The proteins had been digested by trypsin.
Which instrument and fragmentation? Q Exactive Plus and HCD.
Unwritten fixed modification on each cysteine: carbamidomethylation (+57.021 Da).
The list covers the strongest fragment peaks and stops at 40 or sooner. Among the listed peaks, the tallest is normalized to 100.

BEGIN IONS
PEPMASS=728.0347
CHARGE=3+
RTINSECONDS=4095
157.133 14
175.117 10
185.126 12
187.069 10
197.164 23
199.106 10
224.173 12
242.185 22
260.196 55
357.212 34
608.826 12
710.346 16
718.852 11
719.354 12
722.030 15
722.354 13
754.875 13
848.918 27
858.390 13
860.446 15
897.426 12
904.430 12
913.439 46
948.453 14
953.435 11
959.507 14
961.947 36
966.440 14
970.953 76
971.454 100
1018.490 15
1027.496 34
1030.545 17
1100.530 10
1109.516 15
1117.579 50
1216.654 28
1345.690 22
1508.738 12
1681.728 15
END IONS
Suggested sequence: KLN(deam)ESTYEVSAVREGEELK
ID confidence: high, 99%
Cleavages seen: 14 of 18 | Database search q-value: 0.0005 | Precursor neutral mass: 2181.082 Da
Labelled peaks:
260.196: y2
860.446: y7
959.507: y8
1030.545: y9
1117.579: y10
1216.654: y11
608.826: y11^2
1345.690: y12
1508.738: y13
754.875: y13^2
848.918: y15^2
913.439: y16^2
970.953: y17^2
1027.496: y18^2
242.185: b2
357.212: b3
966.440: b8
897.426: b16^2
961.947: b17^2
1018.490: b18^2
904.430: y16-H2O^2
224.173: b2-H2O
953.435: b17-NH3^2
722.030: precursor-H2O^3
722.354: precursor-NH3^3
187.069: internal EG
971.454: y17^2+i